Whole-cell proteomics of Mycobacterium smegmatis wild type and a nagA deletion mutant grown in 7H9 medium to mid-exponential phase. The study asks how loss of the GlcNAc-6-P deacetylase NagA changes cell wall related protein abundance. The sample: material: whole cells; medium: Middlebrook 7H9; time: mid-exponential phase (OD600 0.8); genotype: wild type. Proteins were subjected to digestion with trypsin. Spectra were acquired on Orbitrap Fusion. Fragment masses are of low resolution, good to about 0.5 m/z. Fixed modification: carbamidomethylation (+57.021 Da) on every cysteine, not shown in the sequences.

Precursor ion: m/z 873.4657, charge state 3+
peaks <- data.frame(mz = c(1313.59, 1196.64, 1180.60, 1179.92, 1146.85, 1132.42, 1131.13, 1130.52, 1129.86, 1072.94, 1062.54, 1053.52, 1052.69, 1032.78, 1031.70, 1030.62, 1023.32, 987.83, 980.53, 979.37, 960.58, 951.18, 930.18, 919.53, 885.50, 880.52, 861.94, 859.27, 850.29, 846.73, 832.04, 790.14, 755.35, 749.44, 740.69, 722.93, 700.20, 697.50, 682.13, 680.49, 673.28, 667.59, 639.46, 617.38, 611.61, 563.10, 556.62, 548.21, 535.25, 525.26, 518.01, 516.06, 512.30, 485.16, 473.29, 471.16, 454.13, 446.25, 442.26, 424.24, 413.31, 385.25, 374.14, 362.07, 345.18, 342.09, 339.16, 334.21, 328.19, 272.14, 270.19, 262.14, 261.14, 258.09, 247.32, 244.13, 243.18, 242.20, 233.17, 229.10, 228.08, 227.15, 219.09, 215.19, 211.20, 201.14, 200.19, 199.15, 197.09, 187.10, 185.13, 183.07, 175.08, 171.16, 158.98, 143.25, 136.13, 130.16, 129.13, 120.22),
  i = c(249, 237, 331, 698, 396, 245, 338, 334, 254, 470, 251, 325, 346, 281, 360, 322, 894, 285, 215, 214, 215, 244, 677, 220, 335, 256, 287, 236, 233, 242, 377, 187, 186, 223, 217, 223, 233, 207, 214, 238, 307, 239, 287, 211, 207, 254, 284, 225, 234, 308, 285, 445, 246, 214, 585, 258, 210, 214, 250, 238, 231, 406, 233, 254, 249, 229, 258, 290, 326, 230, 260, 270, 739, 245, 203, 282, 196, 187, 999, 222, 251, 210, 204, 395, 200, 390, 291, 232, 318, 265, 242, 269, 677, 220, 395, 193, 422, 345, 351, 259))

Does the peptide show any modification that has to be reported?
No.

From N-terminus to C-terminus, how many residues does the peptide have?
Residues: 24.

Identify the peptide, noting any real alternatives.
  FLVDVADVVSEVRLDIYPDGGLAR (confidence 99%)

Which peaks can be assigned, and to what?
Imm-Y: 136.13
y_1: 175.08
a_2: 233.17
b_2-H2O: 243.18
b_2: 261.14
y_5: 473.29
y_12++: 673.28
y_13++: 722.93
b_8: 859.27
y_16++: 880.52
y_17++: 930.18
y_18++: 987.83
y_19++: 1023.32
y_20++: 1072.94
b_21++ or y_21++: 1130.52
y_22++: 1179.92

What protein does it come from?
Probable allantoicase (alc, I7FL39), residues 289 to 312.

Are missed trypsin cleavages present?
Yes; the enzyme missed 1, after R13.